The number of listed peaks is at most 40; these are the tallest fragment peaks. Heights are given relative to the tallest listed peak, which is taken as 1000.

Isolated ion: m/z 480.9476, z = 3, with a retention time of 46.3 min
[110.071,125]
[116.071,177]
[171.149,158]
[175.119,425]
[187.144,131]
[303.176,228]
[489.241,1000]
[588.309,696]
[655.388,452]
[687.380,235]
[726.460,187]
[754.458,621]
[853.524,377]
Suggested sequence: TIGRGGIVVVGEGAR (prob. 90%)
Mods: none
Formula: C61H109N21O19
Calculated mass: 1439.8209 Da
Cleavages seen: 6 of 14
Residues the ladder does not order: T1-I7, G11-E12, G13-A14
Interpreted peaks: 175.119 = y1, 303.176 = y3, 489.241 = y5, 588.309 = y6, 687.380 = y7, 655.388 = b7, 754.458 = b8, 853.524 = b9, 187.144 = a2, 726.460 = a8

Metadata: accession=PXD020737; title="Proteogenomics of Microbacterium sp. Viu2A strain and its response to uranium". Organism: Microbacterium sp. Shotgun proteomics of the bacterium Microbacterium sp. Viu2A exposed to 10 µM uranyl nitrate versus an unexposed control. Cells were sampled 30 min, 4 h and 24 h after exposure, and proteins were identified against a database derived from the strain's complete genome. Sample details: strain: Viu2A. Proteins were cut into peptides with trypsin. Acquired on Q Exactive HF.